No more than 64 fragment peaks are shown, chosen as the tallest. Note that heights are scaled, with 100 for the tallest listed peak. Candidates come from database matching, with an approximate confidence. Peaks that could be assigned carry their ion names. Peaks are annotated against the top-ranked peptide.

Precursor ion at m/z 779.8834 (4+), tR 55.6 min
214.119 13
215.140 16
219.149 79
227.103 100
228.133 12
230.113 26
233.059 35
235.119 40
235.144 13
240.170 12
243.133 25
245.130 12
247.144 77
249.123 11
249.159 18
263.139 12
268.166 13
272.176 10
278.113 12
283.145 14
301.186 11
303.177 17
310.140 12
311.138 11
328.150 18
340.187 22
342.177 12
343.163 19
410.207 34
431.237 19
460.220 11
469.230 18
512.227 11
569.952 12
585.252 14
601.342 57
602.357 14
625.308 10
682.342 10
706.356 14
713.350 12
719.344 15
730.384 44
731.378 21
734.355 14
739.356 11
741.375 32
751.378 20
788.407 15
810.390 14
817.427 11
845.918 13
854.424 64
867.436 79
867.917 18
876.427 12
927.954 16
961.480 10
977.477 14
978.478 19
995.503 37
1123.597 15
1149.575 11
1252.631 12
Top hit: none found

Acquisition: Proteolysis was carried out with trypsin. Frag. method: HCD.